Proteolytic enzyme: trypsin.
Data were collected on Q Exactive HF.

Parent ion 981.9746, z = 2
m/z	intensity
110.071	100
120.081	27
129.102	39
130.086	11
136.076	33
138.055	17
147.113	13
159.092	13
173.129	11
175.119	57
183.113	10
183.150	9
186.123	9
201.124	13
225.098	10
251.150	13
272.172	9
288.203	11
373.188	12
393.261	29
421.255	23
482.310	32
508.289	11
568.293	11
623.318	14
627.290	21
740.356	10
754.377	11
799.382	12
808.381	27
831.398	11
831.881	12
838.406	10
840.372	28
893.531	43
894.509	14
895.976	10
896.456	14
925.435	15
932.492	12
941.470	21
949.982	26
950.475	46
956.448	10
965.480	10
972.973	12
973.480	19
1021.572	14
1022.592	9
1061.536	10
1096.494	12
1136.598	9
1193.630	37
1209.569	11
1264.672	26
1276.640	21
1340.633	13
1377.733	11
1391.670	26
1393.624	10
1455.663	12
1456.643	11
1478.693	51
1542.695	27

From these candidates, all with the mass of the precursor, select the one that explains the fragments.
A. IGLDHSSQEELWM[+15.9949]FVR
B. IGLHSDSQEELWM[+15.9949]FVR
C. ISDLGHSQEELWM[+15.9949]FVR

Candidate B: IGLHSDSQEELWM[+15.9949]FVR.

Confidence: 0.99
Assigned peaks:
110.07: Imm-H
120.08: Imm-F
159.09: Imm-W
175.12: y1
393.26: a4
421.26: b4
508.29: b5
568.29: y4
623.32: b6
754.38: y5
808.38: y13-CH4SO^2
838.41: b8
840.37: y13^2
925.44: y15^2
949.98: parent-CH4SO^2
972.97: parent-H2O^2
973.48: parent-H2O^2 isotope
1096.49: b10
1209.57: b11
1276.64: y10-CH4SO
1340.63: y10
1391.67: y11-CH4SO
1455.66: y11
1478.69: y12-CH4SO
1542.70: b13